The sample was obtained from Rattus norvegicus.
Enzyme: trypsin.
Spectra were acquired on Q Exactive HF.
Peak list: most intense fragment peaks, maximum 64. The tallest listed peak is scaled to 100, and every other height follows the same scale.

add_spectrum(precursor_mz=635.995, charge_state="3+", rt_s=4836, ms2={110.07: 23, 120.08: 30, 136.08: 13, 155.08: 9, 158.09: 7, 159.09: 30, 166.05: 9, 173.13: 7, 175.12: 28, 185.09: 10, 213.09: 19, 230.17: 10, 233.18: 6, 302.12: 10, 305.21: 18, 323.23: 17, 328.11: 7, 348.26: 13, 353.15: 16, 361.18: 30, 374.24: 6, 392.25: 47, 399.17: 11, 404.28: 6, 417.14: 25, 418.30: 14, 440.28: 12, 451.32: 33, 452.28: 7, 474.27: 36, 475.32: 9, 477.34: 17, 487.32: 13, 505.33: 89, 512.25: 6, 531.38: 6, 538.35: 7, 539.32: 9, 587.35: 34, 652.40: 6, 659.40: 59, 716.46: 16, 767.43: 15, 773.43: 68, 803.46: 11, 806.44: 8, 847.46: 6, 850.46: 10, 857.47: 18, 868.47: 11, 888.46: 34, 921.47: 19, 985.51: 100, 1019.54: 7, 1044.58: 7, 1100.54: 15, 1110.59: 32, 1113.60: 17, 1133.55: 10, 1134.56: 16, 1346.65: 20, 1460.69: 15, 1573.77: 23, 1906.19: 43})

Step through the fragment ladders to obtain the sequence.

Converting the precursor at m/z 635.995 (3+) to neutral mass gives 1904.963 Da.

Take water plus a proton (19.018) as the start and read the y series from the C-terminus:
y1 175.12: +156.10 = R
y 361.18: +186.06 = tentatively W, or A + D, or E + G, order unknown
y 474.27: +113.09 = L/I
y 587.35: +113.08 = L/I
y 773.43: +186.08 = W
y 888.46: +115.03 = D
y 985.51: +97.05 = P
y 1100.54: +115.03 = D
Final y -> MH+: 805.43 = an open gap

Stepping through the b ions from the N-terminus, beginning from a proton (1.007):
b1 392.25: +391.24 = S with the terminal +304.21
b2 505.33: +113.08 = L/I
b4 659.40: +154.07 = tentatively G + P, order unknown
b5 806.44: +147.04 = M(+15.99)
b6 921.47: +115.03 = D
b8 1133.55: +212.08 = tentatively D + P, order unknown

Result: (+304.21)-SL[154.07 Da]M(+15.99)DPDWLL[186.06 Da]R, incomplete where a mass is shown. L stands for leucine or isoleucine, which have the same mass.

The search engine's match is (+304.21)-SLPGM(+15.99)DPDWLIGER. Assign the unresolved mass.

154.07 = PG (calculated 154.074)
186.06 = GE (calculated 186.064)
Total: 1904.963 Da calculated, 1904.963 Da from the precursor.

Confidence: 0.95
Peak identities:
985.51 → y8
505.33 → b2
773.43 → y6
659.40 → b4
392.25 → b1
474.27 → y4
587.35 → y5
888.46 → y7
159.09 → imm W
361.18 → y3
175.12 → y1
417.14 → int. PGM(+15.99)D
921.47 → b6
213.09 → int. DP
857.47 → b6-CH4SO
305.21 → whole tag
477.34 → a2
1100.54 → y9
487.32 → b2-H2O
399.17 → int. PDW
302.12 → int. PGM(+15.99)
1133.55 → b8
185.09 → int. DP-CO
155.08 → int. PG
806.44 → b5
158.09 → y1-NH3
328.11 → int. DPD
512.25 → int. PDWL